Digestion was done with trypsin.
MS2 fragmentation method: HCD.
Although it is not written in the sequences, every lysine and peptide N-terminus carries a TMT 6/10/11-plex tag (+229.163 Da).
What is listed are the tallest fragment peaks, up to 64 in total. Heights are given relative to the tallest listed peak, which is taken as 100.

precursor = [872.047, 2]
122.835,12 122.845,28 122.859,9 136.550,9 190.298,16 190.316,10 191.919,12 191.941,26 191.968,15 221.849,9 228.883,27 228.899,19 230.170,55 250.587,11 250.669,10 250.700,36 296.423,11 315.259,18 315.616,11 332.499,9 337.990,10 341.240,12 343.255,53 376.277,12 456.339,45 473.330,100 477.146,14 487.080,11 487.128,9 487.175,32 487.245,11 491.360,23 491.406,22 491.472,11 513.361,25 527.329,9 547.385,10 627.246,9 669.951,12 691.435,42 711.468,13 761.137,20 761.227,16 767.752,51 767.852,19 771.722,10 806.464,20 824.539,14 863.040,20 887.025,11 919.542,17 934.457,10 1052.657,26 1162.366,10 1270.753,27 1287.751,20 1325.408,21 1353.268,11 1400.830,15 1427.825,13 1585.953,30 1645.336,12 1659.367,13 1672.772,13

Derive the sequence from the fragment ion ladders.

Converting the precursor at m/z 872.047 (2+) to neutral mass gives 1742.079 Da.

y ions: C-terminus first, starting mass water plus a proton (19.018):
y1 376.277: +357.259 = K(+229.16)
y2 473.330: +97.053 = P
y4 691.435: +218.105 = a gap that fits A + F (order open)
y5 806.464: +115.029 = possibly D
y6 919.542: +113.078 = L/I
y ion 1287.751: +368.209 = unidentified residues
y ion 1400.830: +113.079 = L/I
Remainder from the last y ion to MH+: 342.26 = L/I with the terminal +229.16

b series (read from the N-terminus; start 1.007, a proton):
b1 343.255: +342.248 = L/I with the terminal +229.16
b2 456.339: +113.084 = L/I
b3 513.361: +57.022 = G
b5 711.468: +198.107 = a gap that fits P + T (order open)
b6 824.539: +113.071 = L/I
b8 1052.657: +228.118 = a gap that fits D + L/I, or E + V (order open)
b10 1270.753: +218.096 = a gap that fits A + F (order open)
From the final b ion to the whole peptide (MH+ minus water): 454.32 = a gap that fits K(+229.16) + P (order open)

That gives LLG[198.107 Da]LL[115.029 Da][218.096 Da]PK; these steps do not settle the rest. L stands for leucine or isoleucine, which have the same mass.

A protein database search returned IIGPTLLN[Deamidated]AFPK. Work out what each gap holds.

PT weighs 198.100, for the gap of 198.107.
N[Deamidated] weighs 115.027, for the gap of 115.029.
AF weighs 218.106, for the gap of 218.096.
The peptide's calculated mass is 1742.075 Da.

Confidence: near certain
Peak assignments: 230.170 cleaved tag, 315.259 a1, 343.255 b1, 376.277 y1, 456.339 b2, 473.330 y2, 513.361 b3, 691.435 y4, 711.468 b5, 806.464 y5, 824.539 b6, 863.040 p-H2O++, 919.542 y6, 1052.657 b8, 1270.753 b10, 1287.751 y10, 1400.830 y11